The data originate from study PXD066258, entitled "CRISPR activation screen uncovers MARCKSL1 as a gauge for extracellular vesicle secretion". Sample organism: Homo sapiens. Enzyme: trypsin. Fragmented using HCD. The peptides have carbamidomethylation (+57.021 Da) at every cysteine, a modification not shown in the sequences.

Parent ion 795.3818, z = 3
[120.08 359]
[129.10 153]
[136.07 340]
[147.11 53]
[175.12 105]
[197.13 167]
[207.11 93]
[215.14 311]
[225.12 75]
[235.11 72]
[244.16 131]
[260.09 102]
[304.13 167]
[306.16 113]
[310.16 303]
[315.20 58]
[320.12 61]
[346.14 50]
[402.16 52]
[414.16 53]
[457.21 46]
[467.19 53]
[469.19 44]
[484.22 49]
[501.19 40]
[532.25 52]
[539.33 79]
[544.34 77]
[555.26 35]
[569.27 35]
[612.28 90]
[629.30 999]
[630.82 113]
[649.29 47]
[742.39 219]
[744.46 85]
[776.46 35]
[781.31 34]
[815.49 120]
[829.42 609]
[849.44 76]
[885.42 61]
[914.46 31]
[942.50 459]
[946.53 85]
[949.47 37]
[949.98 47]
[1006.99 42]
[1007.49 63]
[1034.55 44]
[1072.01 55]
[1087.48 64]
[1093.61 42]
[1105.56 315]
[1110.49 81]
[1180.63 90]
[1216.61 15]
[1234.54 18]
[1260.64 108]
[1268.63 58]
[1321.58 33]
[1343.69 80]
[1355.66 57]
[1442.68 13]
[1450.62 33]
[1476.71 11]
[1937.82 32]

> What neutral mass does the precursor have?
M = (m/z − 1.00728) × 3 = 2383.124 Da.

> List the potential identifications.
EIEDAEK(+226.08)YSFMATVTKAPK
Confidence: 0.90
Alternative assignments: none in contention

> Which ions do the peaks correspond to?
ion	m/z
imm(F)	120.08
y1-H2O	129.10
imm(Y)	136.07
y1	147.11
a2	215.14
b2-H2O	225.12
y2	244.16
y3	315.20
b4-H2O	469.19
y5	544.34
int(AEK(+226.08))	555.26
y7	744.46
y8	815.49
y13++	849.44
y9	946.53
y15++	949.47
y15++ 13C	949.98
y16++	1006.99
y16++ 13C	1007.49
y10	1093.61
y11	1180.63
y12	1343.69

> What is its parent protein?
S-adenosylhomocysteine hydrolase-like protein 1 (AHCYL1, O43865), residues 21 to 39.

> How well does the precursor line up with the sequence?
The theoretical value, m/z 795.3886, yields a relative error of -8.5 ppm.

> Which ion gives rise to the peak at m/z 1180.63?
m/z 1180.63 is assigned as y11, that is, the last 11 residues (SFMATVTKAPK), charge 1+.